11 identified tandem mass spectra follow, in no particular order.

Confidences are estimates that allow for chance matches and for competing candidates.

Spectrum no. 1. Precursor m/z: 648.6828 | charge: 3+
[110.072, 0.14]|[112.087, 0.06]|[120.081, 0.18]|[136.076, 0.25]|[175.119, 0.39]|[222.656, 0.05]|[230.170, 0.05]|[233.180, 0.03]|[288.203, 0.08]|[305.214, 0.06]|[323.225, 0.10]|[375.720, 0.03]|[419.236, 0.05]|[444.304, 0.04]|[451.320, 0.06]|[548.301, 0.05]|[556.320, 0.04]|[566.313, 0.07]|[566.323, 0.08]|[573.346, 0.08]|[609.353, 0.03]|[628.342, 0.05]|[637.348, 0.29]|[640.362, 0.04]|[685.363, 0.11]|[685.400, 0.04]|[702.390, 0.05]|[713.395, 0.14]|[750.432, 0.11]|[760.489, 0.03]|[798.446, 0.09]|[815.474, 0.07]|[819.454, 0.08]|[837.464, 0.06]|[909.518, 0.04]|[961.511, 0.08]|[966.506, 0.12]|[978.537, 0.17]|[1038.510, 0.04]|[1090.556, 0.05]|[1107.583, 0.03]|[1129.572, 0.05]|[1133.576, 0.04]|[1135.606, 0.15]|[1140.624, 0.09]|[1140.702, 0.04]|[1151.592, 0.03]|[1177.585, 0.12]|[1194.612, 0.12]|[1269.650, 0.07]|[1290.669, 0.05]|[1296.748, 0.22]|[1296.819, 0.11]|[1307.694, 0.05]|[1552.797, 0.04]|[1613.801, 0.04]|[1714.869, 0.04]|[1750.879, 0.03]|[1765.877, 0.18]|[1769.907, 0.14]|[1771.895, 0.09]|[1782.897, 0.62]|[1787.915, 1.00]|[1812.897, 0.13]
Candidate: [TMTpro]-SSSALSEYIEELRR [0.99]
Protein match: Unconventional myosin-XVIIIb (MYO18B, A0A9F3QTZ1) | Observed mass: 1943.027 Da | Order taken from the database: L12-R13
Peaks accounted for: R-NH3 immonium = 112.09; Y immonium = 136.08; y1 = 175.12; y3 2+ = 222.66; intact tag = 305.21; y3 = 444.30; b3-H2O = 548.30; y4-NH3 = 556.32; b3 = 566.31; y4 = 573.35; a4 = 609.35; b4 = 637.35; y5-NH3 = 685.36; y5 = 702.39; b5 = 750.43; y6-NH3 = 798.45; y6 = 815.47; b6-H2O = 819.45; b6 = 837.46; y7-NH3 = 961.51; b7 = 966.51; y7 = 978.54; y8-NH3 = 1090.56; y8 = 1107.58; b8 = 1129.57; y9-NH3 = 1177.59; y9 = 1194.61; y10-NH3 = 1290.67; y10 = 1307.69; y13 = 1552.80

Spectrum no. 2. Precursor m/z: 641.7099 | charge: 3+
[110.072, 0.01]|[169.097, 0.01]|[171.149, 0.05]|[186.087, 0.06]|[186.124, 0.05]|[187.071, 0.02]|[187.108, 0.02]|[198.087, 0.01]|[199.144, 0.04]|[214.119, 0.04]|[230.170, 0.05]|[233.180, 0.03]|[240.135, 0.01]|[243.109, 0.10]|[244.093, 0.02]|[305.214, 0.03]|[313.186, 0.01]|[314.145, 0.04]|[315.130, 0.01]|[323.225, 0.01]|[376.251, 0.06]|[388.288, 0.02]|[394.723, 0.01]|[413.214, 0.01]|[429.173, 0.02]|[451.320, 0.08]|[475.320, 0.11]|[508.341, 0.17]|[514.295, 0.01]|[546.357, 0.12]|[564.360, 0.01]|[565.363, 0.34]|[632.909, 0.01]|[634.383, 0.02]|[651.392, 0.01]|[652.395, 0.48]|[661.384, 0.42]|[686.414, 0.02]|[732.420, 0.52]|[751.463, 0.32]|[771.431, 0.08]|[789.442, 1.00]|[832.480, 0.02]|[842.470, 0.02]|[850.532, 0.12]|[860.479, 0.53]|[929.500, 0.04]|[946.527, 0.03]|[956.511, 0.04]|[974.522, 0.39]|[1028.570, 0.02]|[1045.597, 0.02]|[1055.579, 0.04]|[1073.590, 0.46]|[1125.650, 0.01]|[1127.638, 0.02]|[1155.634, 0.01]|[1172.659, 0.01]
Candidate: [TMTpro]-AVADAGANVVVSGGK[TMTpro] [0.99]
Protein match: T-complex protein 1 subunit theta (CCT8, A0A9F2WJ92) | Observed mass: 1922.108 Da | Order taken from the database: none
Peaks accounted for: VS-H2O internal = 169.10; VV-CO internal = 171.15; AN internal = 186.09; NV-CO internal = 186.12; AD internal = 187.07; VS internal = 187.11; VV internal = 199.14; NV internal = 214.12; GAN internal = 243.11; DAG internal = 244.09; intact tag = 305.21; NVV internal = 313.19; AGAN internal = 314.15; ADAG internal = 315.13; b1 = 376.25; y1 = 451.32; b2 = 475.32; y2 = 508.34; b3 = 546.36; y3 = 565.36; y4-H2O = 634.38; y4 = 652.40; b4 = 661.38; b5 = 732.42; y5 = 751.46; b6-H2O = 771.43; b6 = 789.44; a7 = 832.48; b7-H2O = 842.47; y6 = 850.53; b7 = 860.48; a8 = 946.53; b8-H2O = 956.51; b8 = 974.52; a9 = 1045.60; b9-H2O = 1055.58; b9 = 1073.59; b10-NH3 = 1155.63; b10 = 1172.66

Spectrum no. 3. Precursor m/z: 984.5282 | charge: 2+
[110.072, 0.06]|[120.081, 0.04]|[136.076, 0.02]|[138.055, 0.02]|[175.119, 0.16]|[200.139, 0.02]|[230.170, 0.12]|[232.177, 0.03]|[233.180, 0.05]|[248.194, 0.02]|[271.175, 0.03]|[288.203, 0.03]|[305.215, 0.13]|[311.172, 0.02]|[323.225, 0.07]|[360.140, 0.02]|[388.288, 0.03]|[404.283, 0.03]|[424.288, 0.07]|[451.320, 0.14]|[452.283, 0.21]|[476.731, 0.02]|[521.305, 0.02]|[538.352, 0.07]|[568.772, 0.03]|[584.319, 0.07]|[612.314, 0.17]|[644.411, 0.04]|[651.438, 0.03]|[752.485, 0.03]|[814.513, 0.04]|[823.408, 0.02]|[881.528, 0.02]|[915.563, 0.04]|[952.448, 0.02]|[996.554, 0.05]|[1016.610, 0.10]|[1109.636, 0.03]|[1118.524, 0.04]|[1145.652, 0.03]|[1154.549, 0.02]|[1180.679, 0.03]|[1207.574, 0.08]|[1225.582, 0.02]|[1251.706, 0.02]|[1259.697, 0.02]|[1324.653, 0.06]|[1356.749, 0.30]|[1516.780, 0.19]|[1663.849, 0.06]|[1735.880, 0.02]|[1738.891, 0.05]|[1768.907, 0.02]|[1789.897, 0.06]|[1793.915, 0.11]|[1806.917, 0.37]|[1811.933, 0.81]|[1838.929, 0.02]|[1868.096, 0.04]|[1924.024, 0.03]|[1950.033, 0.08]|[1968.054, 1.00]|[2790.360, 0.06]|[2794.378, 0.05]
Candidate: [TMTpro]-FC[Carbamidomethyl]PNETTAVATALLR [0.99]
Protein match: Lipoyl amidotransferase LIPT1, mitochondrial (LIPT1, A0A9F5IVF2) | Observed mass: 1967.042 Da | Order taken from the database: A10-L13
Peaks accounted for: F immonium = 120.08; y1 = 175.12; y2-NH3 = 271.18; y2 = 288.20; intact tag = 305.22; a1 = 424.29; b1 = 452.28; a2 = 584.32; b2 = 612.31; y6 = 644.41; y8 = 814.51; b4 = 823.41; y9 = 915.56; b5 = 952.45; y10 = 1016.61; y11 = 1145.65; b7 = 1154.55; b8-H2O = 1207.57; b8 = 1225.58; y12 = 1259.70; b9 = 1324.65; y13 = 1356.75; y14 = 1516.78; precursor = 1968.05

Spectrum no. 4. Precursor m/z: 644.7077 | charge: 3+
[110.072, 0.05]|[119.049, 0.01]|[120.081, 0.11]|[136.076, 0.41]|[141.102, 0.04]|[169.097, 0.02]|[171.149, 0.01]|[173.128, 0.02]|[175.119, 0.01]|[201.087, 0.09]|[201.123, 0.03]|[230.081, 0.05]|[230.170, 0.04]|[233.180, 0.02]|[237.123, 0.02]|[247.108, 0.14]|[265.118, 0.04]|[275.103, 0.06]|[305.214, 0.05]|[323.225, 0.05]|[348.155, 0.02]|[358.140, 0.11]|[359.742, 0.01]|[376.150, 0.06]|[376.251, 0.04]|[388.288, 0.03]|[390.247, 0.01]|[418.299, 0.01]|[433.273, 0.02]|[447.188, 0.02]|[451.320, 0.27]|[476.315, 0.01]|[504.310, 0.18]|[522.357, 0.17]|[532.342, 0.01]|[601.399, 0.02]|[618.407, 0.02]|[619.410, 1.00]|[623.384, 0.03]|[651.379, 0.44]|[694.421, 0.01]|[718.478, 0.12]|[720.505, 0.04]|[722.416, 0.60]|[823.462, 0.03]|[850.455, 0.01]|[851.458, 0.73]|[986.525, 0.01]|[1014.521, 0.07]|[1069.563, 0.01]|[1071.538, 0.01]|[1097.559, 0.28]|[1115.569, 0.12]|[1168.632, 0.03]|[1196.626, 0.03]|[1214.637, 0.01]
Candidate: [TMTpro]-AGAFAEYTVVPAK[TMTpro] [0.99]
Protein match: 15-oxoprostaglandin 13-reductase (ZADH2, A0A9F2NB00) | Observed mass: 1931.101 Da | Order taken from the database: none
Peaks accounted for: F immonium = 120.08; Y immonium = 136.08; PA-CO internal = 141.10; PA internal = 169.10; TV-CO internal = 173.13; AE internal = 201.09; TV internal = 201.12; YT-CO internal = 237.12; YT-H2O internal = 247.11; YT internal = 265.12; intact tag = 305.21; FAE internal = 348.16; y4 2+ = 359.74; b1 = 376.25; b2 = 433.27; y1 = 451.32; a3 = 476.32; b3 = 504.31; y2 = 522.36; y3-H2O = 601.40; y3 = 619.41; a4 = 623.38; b4 = 651.38; a5 = 694.42; y4 = 718.48; b5 = 722.42; a6 = 823.46; b6 = 851.46; a7 = 986.53; b7 = 1014.52; b8-H2O = 1097.56; b8 = 1115.57; b9-H2O = 1196.63; b9 = 1214.64

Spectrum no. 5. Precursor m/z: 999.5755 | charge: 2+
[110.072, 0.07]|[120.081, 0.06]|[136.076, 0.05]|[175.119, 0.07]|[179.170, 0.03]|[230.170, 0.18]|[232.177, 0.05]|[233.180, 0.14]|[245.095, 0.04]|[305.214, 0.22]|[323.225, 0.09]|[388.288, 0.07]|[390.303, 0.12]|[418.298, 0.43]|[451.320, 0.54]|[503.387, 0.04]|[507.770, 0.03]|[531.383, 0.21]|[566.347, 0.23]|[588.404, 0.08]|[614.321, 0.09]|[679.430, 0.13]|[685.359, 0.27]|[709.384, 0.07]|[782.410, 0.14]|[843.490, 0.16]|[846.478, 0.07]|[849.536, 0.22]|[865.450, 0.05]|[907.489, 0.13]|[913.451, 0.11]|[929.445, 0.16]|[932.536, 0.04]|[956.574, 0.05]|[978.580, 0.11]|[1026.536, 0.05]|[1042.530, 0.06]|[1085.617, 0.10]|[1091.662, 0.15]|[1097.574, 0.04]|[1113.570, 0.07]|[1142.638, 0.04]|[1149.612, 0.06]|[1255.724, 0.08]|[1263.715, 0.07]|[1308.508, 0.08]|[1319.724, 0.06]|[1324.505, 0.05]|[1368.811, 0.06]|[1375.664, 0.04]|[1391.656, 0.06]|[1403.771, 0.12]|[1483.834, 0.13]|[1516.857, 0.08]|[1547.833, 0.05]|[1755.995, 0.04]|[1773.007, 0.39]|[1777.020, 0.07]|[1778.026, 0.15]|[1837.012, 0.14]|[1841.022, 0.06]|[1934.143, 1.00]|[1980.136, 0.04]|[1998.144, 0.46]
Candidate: [TMTpro]-LLGM[Oxidation]GDIEGLIDK[TMTpro] [0.99]
Protein match: Signal recognition particle 54 kDa protein (SRP54, A0A9F2R594) | Observed mass: 1997.136 Da | Order taken from the database: G5-D6, G9-L10
Peaks accounted for: intact tag = 305.21; a1 = 390.30; b1 = 418.30; y1 = 451.32; a2 = 503.39; b2 = 531.38; y2 = 566.35; b3 = 588.40; y3 = 679.43; y12-NH3 2+ = 782.41; b6-CH4SO = 843.49; y5 = 849.54; b6 = 907.49; b7-CH4SO = 956.57; y6 = 978.58; b8-CH4SO = 1085.62; y7 = 1091.66; b9-CH4SO = 1142.64; b8 = 1149.61; b10-CH4SO = 1255.72; y9 = 1263.72; b10 = 1319.72; b11-CH4SO = 1368.81; y11-CH4SO = 1403.77; b12-CH4SO = 1483.83; y12-CH4SO = 1516.86; b12 = 1547.83; precursor = 1998.14

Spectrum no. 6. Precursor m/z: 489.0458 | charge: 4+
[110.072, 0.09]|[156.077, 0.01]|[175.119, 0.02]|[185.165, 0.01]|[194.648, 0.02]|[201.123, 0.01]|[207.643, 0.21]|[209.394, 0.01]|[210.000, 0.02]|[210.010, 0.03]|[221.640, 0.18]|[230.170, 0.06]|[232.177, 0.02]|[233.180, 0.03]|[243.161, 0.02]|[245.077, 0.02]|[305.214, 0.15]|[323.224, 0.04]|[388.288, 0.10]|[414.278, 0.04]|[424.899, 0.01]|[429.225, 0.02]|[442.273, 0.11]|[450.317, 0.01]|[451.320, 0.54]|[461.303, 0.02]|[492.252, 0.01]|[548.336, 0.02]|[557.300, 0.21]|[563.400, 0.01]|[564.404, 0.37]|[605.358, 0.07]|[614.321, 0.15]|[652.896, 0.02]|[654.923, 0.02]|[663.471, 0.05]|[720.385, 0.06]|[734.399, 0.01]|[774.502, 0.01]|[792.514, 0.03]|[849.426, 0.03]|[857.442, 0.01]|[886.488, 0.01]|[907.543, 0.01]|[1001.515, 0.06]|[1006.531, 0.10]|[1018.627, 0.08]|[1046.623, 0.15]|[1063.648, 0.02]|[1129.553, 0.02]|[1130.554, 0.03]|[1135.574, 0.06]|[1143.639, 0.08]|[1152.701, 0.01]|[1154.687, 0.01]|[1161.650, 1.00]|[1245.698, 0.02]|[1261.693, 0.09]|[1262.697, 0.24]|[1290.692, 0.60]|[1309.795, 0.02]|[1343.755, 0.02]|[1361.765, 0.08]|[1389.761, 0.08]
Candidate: [TMTpro]-HDGK[TMTpro]DEVIK[TMTpro] [0.99]
Protein match: Cytoplasmic FMR1-interacting protein (CYFIP1, A0A9F2R9E5) | Observed mass: 1952.154 Da | Order taken from the database: none
Peaks accounted for: H immonium = 110.07; b1 2+ = 221.64; DE internal = 245.08; intact tag = 305.21; a1 = 414.28; b1 = 442.27; y1 = 451.32; K[TMTpro]D internal = 548.34; b2 = 557.30; y2 = 564.40; DGK[TMTpro] internal = 605.36; b3 = 614.32; y3 = 663.47; DGK[TMTpro]D internal = 720.39; GK[TMTpro]DE internal = 734.40; y4-H2O = 774.50; y4 = 792.51; y5 = 907.54; a4 = 1018.63; b4 = 1046.62; b5-H2O = 1143.64; b5 = 1161.65; a6 = 1262.70; b6 = 1290.69; a7 = 1361.77; b7 = 1389.76

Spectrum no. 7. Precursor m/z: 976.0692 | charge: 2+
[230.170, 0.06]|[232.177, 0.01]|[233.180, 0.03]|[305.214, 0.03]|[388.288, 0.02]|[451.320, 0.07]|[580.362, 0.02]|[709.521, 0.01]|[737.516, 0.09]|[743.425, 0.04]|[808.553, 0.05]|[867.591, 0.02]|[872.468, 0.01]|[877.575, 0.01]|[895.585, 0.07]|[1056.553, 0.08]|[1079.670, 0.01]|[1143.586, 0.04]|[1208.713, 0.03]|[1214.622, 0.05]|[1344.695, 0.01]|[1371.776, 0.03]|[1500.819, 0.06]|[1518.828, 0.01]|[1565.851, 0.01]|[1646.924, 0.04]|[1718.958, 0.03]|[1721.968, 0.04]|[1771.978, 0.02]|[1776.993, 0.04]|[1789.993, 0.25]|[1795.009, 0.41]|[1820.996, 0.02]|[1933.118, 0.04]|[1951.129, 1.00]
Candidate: [TMTpro]-K[TMTpro]ASPSEYEK[TMTpro] [0.99]
Protein match: Myosin-binding protein C, cardiac-type-like (LOC103067958, A0A9F2R9T7) | Observed mass: 1950.124 Da | Order taken from the database: P4-S5
Peaks accounted for: intact tag = 305.21; y1 = 451.32; y2 = 580.36; a1 = 709.52; b1 = 737.52; y3 = 743.43; b2 = 808.55; a3 = 867.59; y4 = 872.47; b3-H2O = 877.58; b3 = 895.59; y6 = 1056.55; b5 = 1079.67; y7 = 1143.59; b6 = 1208.71; y8 = 1214.62; b7 = 1371.78; b8 = 1500.82; precursor = 1951.13

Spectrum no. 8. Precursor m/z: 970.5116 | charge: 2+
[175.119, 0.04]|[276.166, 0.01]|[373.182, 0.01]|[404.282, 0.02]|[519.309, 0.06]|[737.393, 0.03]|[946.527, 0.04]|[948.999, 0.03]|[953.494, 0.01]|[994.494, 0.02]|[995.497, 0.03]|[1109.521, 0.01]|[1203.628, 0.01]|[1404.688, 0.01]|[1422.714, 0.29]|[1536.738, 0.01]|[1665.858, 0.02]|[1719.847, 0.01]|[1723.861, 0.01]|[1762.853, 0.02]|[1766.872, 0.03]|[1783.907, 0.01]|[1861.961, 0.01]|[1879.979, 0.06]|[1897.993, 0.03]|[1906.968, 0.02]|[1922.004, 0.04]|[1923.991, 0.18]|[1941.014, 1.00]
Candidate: [TMTpro]-VDVGRDQEFTVNTR [0.90]
Protein match: Filamin-C (FLNC, A0A9F5IMK9) | Observed mass: 1939.009 Da | Order taken from the database: V3-R5, Q7-E8, F9-N12
Peaks accounted for: y1 = 175.12; y2 = 276.17; y3-NH3 = 373.18; b1 = 404.28; b2 = 519.31; y6 = 737.39; b6 = 946.53; y8 = 994.49; y9 = 1109.52; b8 = 1203.63; y12-NH3 = 1404.69; y13 = 1536.74

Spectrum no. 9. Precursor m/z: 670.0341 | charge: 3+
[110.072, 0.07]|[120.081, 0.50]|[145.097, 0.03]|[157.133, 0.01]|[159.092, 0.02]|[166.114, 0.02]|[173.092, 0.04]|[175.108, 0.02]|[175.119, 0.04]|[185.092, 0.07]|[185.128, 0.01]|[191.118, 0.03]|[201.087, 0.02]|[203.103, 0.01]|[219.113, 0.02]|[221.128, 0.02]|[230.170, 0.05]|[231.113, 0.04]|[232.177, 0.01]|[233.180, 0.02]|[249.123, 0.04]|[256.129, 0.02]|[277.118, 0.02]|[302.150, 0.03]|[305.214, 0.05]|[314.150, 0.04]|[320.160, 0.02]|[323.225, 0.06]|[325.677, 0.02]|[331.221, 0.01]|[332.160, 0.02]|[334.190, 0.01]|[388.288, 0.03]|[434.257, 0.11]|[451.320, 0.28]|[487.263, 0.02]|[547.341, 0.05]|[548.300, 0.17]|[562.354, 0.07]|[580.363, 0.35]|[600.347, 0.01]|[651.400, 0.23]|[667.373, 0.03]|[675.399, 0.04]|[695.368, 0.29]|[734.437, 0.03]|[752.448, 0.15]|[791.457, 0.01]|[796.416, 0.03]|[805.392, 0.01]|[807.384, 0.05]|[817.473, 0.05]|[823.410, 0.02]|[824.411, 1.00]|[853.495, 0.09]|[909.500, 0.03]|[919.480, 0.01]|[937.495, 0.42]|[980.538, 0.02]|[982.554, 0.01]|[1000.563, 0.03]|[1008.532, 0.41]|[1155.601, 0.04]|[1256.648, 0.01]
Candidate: [TMTpro]-ENFELAFTTAEK[TMTpro] [0.99]
Protein match: Smoothelin-like protein 2 (SMTNL2, A0A9F2PL82) | Observed mass: 2007.080 Da | Order taken from the database: none
Peaks accounted for: F immonium = 120.08; TA-CO internal = 145.10; LA-CO internal = 157.13; TA internal = 173.09; TT-CO internal = 175.11; TT-H2O internal = 185.09; LA internal = 185.13; AF-CO internal = 191.12; AE internal = 201.09; TT internal = 203.10; AF internal = 219.11; FT-CO internal = 221.13; FT-H2O internal = 231.11; FT internal = 249.12; FE internal = 277.12; AFT-H2O internal = 302.15; intact tag = 305.21; AFT internal = 320.16; b1 = 434.26; y1 = 451.32; b2 = 548.30; y2-H2O = 562.35; y2 = 580.36; y3 = 651.40; a3 = 667.37; b3 = 695.37; y4-H2O = 734.44; y4 = 752.45; a4 = 796.42; b4-NH3 = 807.38; b4 = 824.41; y5 = 853.50; a5 = 909.50; b5-H2O = 919.48; b5 = 937.50; a6 = 980.54; y6-H2O = 982.55; y6 = 1000.56; b6 = 1008.53; b7 = 1155.60; b8 = 1256.65

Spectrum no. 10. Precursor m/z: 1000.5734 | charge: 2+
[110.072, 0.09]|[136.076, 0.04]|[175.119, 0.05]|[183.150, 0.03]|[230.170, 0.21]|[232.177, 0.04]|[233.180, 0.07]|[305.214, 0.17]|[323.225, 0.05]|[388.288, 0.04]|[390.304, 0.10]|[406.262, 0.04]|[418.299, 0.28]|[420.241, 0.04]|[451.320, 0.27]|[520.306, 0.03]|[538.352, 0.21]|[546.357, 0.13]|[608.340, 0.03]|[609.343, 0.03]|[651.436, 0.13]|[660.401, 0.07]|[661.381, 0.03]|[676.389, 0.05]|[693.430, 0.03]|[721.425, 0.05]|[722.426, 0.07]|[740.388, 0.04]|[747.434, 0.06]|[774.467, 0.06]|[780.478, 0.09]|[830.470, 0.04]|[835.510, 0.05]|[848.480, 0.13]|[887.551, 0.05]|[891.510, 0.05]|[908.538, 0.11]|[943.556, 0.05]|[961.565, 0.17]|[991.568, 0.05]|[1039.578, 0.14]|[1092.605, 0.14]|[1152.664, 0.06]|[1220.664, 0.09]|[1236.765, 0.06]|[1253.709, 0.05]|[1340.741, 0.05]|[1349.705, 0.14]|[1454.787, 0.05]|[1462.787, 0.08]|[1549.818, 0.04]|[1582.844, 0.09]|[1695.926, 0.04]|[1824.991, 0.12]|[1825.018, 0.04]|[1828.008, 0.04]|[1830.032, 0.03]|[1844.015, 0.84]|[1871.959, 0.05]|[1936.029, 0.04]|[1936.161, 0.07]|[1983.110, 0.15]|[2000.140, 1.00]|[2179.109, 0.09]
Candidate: [TMTpro]-LQNSTLMQELSK[TMTpro] [0.99]
Protein match: GRIP1-associated protein 1 (GRIPAP1, A0A9F2Q4I0) | Observed mass: 1999.132 Da | Order taken from the database: none
Peaks accounted for: intact tag = 305.21; a1 = 390.30; b1 = 418.30; y1 = 451.32; y2 = 538.35; b2 = 546.36; y3 = 651.44; b3 = 660.40; b4 = 747.43; y4 = 780.48; b5-H2O = 830.47; b5 = 848.48; y5-NH3 = 891.51; y5 = 908.54; b6-H2O = 943.56; b6 = 961.57; precursor-H2O 2+ = 991.57; y6 = 1039.58; b7 = 1092.61; y7 = 1152.66; b8 = 1220.66; y8 = 1253.71; y9 = 1340.74; b9 = 1349.71; y10 = 1454.79; b10 = 1462.79; b11 = 1549.82; y11 = 1582.84; precursor = 2000.14

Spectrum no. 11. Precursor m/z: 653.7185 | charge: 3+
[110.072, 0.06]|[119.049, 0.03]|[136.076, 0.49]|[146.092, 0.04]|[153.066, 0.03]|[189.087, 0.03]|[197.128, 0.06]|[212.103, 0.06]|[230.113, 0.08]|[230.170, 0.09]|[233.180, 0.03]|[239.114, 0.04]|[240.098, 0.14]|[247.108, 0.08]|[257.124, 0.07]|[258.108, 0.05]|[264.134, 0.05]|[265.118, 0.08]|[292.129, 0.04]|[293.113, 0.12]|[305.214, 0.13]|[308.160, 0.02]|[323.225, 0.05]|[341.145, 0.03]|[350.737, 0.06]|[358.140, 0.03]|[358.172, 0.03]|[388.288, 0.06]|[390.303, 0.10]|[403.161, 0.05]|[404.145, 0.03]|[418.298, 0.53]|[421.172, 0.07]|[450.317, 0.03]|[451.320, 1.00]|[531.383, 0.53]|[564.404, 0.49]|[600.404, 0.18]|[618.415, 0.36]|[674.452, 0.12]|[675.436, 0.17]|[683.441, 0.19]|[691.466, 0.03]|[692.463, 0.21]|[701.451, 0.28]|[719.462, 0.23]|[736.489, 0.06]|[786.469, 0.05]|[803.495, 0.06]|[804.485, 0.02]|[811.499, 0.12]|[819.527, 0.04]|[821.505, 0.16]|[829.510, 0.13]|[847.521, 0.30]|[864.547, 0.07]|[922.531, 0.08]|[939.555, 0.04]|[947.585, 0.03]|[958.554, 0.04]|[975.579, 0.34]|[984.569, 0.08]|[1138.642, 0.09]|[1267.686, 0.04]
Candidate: [TMTpro]-IISTQQYEQLK[TMTpro] [0.99]
Protein match: Plectin isoform X1 (LOC103048428, A0A9F3QTW4) | Observed mass: 1958.134 Da | Order taken from the database: none
Peaks accounted for: Y immonium = 136.08; ST internal = 189.09; TQ-H2O internal = 212.10; TQ internal = 230.11; EQ-H2O internal = 240.10; QQ internal = 257.12; EQ internal = 258.11; QY-CO internal = 264.13; YE-CO internal = 265.12; QY internal = 292.13; YE internal = 293.11; intact tag = 305.21; TQQ internal = 358.17; a1 = 390.30; QYE-H2O internal = 403.16; b1 = 418.30; QYE internal = 421.17; y1 = 451.32; b2 = 531.38; y2 = 564.40; b3-H2O = 600.40; b3 = 618.42; y3-H2O = 674.45; y3-NH3 = 675.44; a4 = 691.47; y3 = 692.46; b4-H2O = 701.45; b4 = 719.46; y4-H2O = 803.50; y4-NH3 = 804.49; a5 = 819.53; y4 = 821.51; b5-H2O = 829.51; b5 = 847.52; a6 = 947.59; b6-NH3 = 958.55; b6 = 975.58; y5 = 984.57; b7 = 1138.64; b8 = 1267.69

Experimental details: The analysed material came from Python bivittatus. Enzyme used for proteolysis: trypsin. Recorded on Q Exactive HF-X. The peak lists were processed by MaxQuant, which moves fragments of known charge to their 1+ m/z.